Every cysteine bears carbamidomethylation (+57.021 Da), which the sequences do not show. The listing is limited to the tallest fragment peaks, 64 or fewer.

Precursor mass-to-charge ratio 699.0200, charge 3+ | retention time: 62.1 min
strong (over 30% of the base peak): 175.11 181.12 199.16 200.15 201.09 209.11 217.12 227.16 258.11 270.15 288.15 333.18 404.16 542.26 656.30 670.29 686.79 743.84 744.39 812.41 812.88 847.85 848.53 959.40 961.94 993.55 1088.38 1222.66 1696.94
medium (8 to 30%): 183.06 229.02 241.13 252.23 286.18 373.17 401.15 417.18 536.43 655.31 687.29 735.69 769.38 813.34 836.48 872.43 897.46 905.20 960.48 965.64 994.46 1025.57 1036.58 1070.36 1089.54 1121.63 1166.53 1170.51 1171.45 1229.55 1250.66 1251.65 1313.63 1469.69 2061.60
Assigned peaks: 175.11 = y1 +R; 417.18 = y3 +LE; 209.11 = y3^2+; 686.79 = y11^2+; 743.84 = y12^2+ +N; 812.88 = y13^2+ +H; 542.26 = y13^3+; 847.85 = y14^2+ +A; 961.94 = y16^2+ +DI; 288.15 = b3 +ATD; 401.15 = b4 +I; 655.31 = b12^2+; 286.18 = y2-18; 769.38 = y6-17; 897.46 = y7-17; 1025.57 = y8-17; 1469.69 = y12-17; 270.15 = b3-18; 373.17 = a4
Assignment: ATDIAHNCGLQQVNRLER
Match probability: 0.99
Elemental formula: C85H143N31O29S | Error: -0.3 ppm | Backbone bonds with an ion: 9 of 17 | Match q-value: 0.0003 | Protein: Phosphoribosylformylglycinamidine synthase (purL, Q8XA46) | Taxon: Escherichia coli | Precursor neutral mass: 2094.038 Da

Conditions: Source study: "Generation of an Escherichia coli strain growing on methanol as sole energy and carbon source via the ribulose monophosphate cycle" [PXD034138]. This one is from Escherichia coli. Experimental condition: material: cells. Protease for the digest: trypsin. Measurements were performed with Orbitrap Fusion Lumos as the instrument. MS2 resolution: low (0.5 m/z tolerance).